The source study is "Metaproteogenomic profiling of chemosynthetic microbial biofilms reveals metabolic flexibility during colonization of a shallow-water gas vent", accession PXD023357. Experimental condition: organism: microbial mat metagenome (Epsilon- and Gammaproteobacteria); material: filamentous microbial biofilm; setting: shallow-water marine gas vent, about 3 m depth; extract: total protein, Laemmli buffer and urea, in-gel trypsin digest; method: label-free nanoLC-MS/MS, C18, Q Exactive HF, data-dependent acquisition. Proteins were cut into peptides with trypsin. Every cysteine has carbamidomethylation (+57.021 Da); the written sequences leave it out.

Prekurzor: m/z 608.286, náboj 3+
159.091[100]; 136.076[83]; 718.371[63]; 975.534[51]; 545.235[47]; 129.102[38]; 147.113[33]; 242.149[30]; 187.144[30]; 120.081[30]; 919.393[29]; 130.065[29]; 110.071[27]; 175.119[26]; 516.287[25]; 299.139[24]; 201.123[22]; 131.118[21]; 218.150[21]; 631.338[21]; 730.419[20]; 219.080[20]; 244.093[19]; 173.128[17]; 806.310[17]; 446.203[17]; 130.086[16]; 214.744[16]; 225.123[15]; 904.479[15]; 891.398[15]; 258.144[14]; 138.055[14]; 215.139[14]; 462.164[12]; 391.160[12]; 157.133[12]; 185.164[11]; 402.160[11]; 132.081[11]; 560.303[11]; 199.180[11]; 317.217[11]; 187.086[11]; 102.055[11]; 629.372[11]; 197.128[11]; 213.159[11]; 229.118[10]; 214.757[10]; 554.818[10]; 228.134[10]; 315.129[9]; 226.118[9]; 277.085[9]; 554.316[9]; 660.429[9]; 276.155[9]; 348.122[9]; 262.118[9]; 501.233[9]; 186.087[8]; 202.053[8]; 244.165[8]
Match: not identified
Precursor neutral mass: 1821.836 Da